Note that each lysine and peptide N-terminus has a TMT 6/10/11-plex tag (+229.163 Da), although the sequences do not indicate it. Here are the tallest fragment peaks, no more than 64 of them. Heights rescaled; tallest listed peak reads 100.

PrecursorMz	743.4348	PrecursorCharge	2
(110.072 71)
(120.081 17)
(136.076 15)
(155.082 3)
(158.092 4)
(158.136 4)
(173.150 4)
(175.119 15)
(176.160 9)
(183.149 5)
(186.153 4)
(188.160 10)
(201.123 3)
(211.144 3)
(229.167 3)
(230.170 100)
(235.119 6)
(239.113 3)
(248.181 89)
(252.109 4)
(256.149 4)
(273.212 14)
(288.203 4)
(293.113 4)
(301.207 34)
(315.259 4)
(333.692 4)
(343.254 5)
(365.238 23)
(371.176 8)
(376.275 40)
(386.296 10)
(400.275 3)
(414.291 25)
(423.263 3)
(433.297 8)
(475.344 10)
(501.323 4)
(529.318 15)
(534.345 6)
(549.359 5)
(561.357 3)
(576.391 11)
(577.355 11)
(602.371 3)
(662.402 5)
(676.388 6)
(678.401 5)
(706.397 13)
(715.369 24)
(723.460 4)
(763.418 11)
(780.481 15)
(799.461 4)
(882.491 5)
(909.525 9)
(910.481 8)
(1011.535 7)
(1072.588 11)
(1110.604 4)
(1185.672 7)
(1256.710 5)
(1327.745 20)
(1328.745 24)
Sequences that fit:
* ALYEGFTVK, 0.99
Modifications: only the fixed ones | Formula: C65[13C]8H114N12[15N]2O18 | Calculated mass: 1484.8645 Da | Explained intensity: 48% | Backbone bonds with an ion: 8 of 8 | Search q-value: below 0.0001 | Organism: Equus caballus | Measured neutral mass: 1484.855 Da | Residues the ladder does not order: none
Explained peaks: 376.275: y1 +K; 475.344: y2 +V; 576.391: y3 +T; 723.460: y4 +F; 780.481: y5 +G; 909.525: y6 +E; 1072.588: y7 +Y; 1185.672: y8 +L; 301.207: b1 +A; 414.291: b2 +L; 577.355: b3 +Y; 706.397: b4 +E; 763.418: b5 +G; 910.481: b6 +F; 1011.535: b7 +T; 1110.604: b8 +V; 273.212: a1; 386.296: a2; 549.359: a3; 678.401: a4; 882.491: a6; 120.081: immonium F; 136.076: immonium Y; 230.170: whole tag

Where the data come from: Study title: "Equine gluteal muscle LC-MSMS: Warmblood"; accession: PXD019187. Organism: Equus caballus. Sample conditions: strain: Warmblood; material: gluteus medius muscle; mixed groups: myofibrillar myopathy and control horses in one TMT10 set; extract: RIPA buffer protein extract, tryptic peptides. Proteins were digested with trypsin. Instrument used: Q Exactive HF.